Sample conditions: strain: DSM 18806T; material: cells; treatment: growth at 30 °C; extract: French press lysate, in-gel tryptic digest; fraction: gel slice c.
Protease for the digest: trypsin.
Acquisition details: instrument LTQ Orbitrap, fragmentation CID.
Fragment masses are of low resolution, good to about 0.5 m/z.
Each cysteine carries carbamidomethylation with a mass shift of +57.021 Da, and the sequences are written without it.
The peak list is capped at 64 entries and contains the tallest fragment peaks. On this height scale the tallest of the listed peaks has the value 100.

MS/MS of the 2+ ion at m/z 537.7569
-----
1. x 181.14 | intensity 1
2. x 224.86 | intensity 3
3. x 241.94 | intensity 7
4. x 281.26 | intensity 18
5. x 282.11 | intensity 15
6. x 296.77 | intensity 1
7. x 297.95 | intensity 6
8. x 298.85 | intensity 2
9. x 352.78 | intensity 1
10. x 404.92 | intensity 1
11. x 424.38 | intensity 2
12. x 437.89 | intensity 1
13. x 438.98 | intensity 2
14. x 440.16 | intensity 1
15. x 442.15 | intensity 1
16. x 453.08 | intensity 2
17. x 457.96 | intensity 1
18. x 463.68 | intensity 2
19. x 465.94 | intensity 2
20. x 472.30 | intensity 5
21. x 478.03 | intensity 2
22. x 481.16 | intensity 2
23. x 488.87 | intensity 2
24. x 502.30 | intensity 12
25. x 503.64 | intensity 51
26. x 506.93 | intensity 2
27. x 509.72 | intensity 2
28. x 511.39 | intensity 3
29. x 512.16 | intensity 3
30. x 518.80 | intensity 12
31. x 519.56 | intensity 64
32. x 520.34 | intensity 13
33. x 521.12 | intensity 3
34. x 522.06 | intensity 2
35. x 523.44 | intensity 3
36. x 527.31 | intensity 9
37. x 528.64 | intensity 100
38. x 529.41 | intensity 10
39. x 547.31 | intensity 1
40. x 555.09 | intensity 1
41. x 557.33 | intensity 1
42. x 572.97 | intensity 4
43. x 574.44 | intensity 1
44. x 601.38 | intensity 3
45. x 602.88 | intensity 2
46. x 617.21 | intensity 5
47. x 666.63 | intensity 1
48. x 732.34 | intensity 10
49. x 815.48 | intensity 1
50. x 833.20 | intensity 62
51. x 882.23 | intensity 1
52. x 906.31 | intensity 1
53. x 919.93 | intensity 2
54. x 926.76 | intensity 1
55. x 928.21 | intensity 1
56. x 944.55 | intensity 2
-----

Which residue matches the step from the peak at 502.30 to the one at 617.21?
Observed 114.91, residue mass 115.03, matched to aspartate (D).

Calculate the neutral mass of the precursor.
That works out to 1073.499 Da: (m/z − 1.00728) × 2.

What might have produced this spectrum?
IQTDDPTER, probability 99%

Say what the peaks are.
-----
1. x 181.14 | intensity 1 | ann n/a
2. x 224.86 | intensity 3 | ann b(2)-NH3
3. x 241.94 | intensity 7 | ann b(2)
4. x 281.26 | intensity 18 | ann n/a
5. x 282.11 | intensity 15 | ann n/a
6. x 296.77 | intensity 1 | ann n/a
7. x 297.95 | intensity 6 | ann n/a
8. x 298.85 | intensity 2 | ann n/a
9. x 352.78 | intensity 1 | ann n/a
10. x 404.92 | intensity 1 | ann n/a
11. x 424.38 | intensity 2 | ann n/a
12. x 437.89 | intensity 1 | ann n/a
13. x 438.98 | intensity 2 | ann n/a
14. x 440.16 | intensity 1 | ann n/a
15. x 442.15 | intensity 1 | ann n/a
16. x 453.08 | intensity 2 | ann n/a
17. x 457.96 | intensity 1 | ann n/a
18. x 463.68 | intensity 2 | ann n/a
19. x 465.94 | intensity 2 | ann n/a
20. x 472.30 | intensity 5 | ann y(8)-H2O++
21. x 478.03 | intensity 2 | ann n/a
22. x 481.16 | intensity 2 | ann n/a
23. x 488.87 | intensity 2 | ann n/a
24. x 502.30 | intensity 12 | ann y(4)
25. x 503.64 | intensity 51 | ann n/a
26. x 506.93 | intensity 2 | ann n/a
27. x 509.72 | intensity 2 | ann n/a
28. x 511.39 | intensity 3 | ann n/a
29. x 512.16 | intensity 3 | ann n/a
30. x 518.80 | intensity 12 | ann n/a
31. x 519.56 | intensity 64 | ann n/a
32. x 520.34 | intensity 13 | ann n/a
33. x 521.12 | intensity 3 | ann n/a
34. x 522.06 | intensity 2 | ann n/a
35. x 523.44 | intensity 3 | ann n/a
36. x 527.31 | intensity 9 | ann n/a
37. x 528.64 | intensity 100 | ann precursor-H2O++
38. x 529.41 | intensity 10 | ann n/a
39. x 547.31 | intensity 1 | ann n/a
40. x 555.09 | intensity 1 | ann n/a
41. x 557.33 | intensity 1 | ann n/a
42. x 572.97 | intensity 4 | ann b(5)
43. x 574.44 | intensity 1 | ann n/a
44. x 601.38 | intensity 3 | ann n/a
45. x 602.88 | intensity 2 | ann n/a
46. x 617.21 | intensity 5 | ann y(5)
47. x 666.63 | intensity 1 | ann n/a
48. x 732.34 | intensity 10 | ann y(6)
49. x 815.48 | intensity 1 | ann n/a
50. x 833.20 | intensity 62 | ann y(7)
51. x 882.23 | intensity 1 | ann n/a
52. x 906.31 | intensity 1 | ann n/a
53. x 919.93 | intensity 2 | ann n/a
54. x 926.76 | intensity 1 | ann n/a
55. x 928.21 | intensity 1 | ann n/a
56. x 944.55 | intensity 2 | ann n/a
-----

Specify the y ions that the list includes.
y4, y5, y6 and y7.

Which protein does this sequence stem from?
Uncharacterized protein (C8U37_10199, A0A2T5IR23), residues 19 to 27.

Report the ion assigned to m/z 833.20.
The annotation at m/z 833.20 is y(7), which stands for the last 7 residues (TDDPTER), charge 1+.